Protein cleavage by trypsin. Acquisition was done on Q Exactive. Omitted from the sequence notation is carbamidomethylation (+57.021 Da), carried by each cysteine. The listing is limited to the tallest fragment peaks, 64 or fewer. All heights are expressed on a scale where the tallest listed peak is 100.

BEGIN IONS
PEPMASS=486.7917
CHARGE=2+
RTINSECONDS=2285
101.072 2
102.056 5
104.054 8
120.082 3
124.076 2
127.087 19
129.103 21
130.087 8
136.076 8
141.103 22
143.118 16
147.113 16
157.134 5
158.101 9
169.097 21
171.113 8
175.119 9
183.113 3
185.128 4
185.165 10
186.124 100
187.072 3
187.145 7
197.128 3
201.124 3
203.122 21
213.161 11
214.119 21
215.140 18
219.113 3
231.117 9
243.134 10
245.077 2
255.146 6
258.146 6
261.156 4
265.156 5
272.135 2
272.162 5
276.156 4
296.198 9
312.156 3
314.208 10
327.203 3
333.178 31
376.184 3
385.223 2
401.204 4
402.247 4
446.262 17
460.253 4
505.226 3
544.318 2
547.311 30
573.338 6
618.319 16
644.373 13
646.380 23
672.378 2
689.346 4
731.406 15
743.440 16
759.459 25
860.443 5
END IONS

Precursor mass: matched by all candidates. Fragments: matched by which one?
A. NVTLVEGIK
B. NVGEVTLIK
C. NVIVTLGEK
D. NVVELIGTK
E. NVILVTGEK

NVIVTLGEK, choice C. b and y ion matches: 4 for A, 3 for B, 9 for C, 3 for D and 7 for E.

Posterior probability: 99%
Assigned peaks:
m/z 186.124: a2
m/z 333.178: y3
m/z 547.311: y5
m/z 759.459: y7
m/z 646.380: y6
m/z 129.103: y1-18
m/z 214.119: b2
m/z 215.140: TL internal
m/z 446.262: y4
m/z 147.113: y1
m/z 143.118: LG-28 internal
m/z 213.161: VI internal
m/z 185.165: VI-28 internal
m/z 314.208: IVT internal
m/z 296.198: IVT-18 internal
m/z 171.113: LG internal
m/z 130.087: y1-17
m/z 187.145: TL-28 internal
m/z 258.146: y2-18
m/z 265.156: y5-18^2
m/z 102.056: immonium E
m/z 272.162: TLG internal
m/z 276.156: y2
m/z 401.204: TLGE internal
m/z 183.113: VT-18 internal
m/z 197.128: TL-18 internal
m/z 201.124: VT internal
m/z 187.072: GE internal
m/z 327.203: b3